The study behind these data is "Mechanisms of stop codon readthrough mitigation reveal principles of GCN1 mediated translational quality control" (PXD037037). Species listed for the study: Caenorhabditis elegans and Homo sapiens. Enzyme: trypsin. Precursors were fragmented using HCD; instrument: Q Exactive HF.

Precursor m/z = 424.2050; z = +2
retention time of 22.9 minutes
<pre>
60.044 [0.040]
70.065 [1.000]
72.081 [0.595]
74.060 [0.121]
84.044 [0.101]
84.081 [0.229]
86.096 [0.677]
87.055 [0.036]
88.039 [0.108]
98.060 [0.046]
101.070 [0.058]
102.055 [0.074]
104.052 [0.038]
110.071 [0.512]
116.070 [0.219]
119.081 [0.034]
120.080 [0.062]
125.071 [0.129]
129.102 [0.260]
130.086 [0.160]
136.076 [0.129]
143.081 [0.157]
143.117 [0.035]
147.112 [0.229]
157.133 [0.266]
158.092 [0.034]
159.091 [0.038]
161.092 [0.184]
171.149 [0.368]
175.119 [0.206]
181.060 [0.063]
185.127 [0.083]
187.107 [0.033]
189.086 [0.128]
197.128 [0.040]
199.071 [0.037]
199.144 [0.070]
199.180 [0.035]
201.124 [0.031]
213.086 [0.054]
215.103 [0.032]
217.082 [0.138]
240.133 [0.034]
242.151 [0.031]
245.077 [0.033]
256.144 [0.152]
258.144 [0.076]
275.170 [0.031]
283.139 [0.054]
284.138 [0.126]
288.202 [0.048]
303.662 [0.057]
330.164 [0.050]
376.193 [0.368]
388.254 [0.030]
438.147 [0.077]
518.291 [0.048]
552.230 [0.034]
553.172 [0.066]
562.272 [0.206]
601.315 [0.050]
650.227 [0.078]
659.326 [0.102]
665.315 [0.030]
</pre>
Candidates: {"STPWGGSR": "firm, 98%"}
PTMs: none | Elemental formula: C36H54N12O12 | Calculated monoisotopic mass: 846.3984 Da | Bonds covered: 4 of 7 | Measured neutral mass: 846.395 Da
Explained peaks: y1 at 175.119, y4 at 376.193, y5 at 562.272, y6 at 659.326, y6²⁺ at 330.164, b2 at 189.086, y1-NH3 at 158.092, a1 at 60.044, a2 at 161.092, a3 at 258.144, immonium P at 70.065, immonium T at 74.060, immonium W at 159.091